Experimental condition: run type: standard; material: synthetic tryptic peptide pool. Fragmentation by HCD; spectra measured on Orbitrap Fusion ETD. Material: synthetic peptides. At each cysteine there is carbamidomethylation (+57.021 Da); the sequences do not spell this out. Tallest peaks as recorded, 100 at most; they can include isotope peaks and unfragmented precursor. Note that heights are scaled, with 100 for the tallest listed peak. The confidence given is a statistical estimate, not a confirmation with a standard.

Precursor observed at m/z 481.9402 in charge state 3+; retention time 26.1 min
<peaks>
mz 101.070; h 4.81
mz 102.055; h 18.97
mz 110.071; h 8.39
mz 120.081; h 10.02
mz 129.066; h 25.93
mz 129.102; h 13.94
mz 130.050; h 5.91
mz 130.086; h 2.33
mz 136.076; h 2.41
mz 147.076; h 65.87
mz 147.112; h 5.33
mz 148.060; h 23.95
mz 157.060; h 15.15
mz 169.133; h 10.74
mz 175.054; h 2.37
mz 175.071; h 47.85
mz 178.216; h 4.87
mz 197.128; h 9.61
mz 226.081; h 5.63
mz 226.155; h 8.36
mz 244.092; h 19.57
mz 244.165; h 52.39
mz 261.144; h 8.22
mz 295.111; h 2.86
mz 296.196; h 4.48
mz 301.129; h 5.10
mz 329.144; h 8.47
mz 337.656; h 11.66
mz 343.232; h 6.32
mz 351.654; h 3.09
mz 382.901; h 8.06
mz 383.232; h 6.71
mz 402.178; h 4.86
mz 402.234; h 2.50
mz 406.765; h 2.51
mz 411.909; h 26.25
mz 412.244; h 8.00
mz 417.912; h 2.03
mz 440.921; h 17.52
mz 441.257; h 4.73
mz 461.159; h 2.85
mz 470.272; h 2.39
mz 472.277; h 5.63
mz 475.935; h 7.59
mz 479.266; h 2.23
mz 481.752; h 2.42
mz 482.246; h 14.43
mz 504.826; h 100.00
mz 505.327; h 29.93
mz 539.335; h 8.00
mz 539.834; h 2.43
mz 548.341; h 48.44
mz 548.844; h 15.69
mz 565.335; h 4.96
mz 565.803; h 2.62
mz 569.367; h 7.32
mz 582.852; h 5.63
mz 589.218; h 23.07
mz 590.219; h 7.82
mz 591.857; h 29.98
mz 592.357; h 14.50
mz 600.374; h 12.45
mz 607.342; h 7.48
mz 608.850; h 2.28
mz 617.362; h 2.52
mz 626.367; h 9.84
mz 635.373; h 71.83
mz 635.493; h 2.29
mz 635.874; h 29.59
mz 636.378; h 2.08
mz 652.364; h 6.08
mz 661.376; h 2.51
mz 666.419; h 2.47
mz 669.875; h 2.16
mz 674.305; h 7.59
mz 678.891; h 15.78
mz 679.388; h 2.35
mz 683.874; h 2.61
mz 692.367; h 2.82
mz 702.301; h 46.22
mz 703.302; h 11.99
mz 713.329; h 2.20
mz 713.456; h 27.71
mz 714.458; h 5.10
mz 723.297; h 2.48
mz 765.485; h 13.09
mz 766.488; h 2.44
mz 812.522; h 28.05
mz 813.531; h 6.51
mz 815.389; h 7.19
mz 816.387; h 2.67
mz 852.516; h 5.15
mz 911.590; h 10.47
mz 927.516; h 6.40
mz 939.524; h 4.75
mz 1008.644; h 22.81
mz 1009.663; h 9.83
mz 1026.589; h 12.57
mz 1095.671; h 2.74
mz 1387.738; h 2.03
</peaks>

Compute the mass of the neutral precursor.
Applying (m/z − 1.00728) × 3 yields 1442.799 Da.

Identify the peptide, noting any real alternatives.
1) SSSSSPVVLKEVPK (confidence 0.99)

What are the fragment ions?
147.112  y1
244.165  y2
343.232  y3
472.277  y4
600.374  y5
713.456  y6
812.522  y7
406.765  y7++
911.590  y8
1008.644  y9
504.826  y9++
1095.671  y10
548.341  y10++
591.857  y11++
635.373  y12++
678.891  y13++
175.071  b2
129.102  y1-H2O
130.086  y1-NH3
226.155  y2-H2O
539.335  y10-H2O++
582.852  y11-H2O++
626.367  y12-H2O++
157.060  b2-H2O
244.092  b3-H2O
147.076  a2
475.935  prec-H2O+++
169.133  internal PV-CO
197.128  internal PV
296.196  internal PVV
383.232  internal SPVV
666.419  internal PVVLKE
102.055  imm E
505.327  y9++ isotope
539.834  y10-H2O++ isotope
548.844  y10++ isotope
592.357  y11++ isotope
635.874  y12++ isotope
636.378  y12++ 2nd isotope
679.388  y13++ isotope
714.458  y6 isotope
813.531  y7 isotope
1009.663  y9 isotope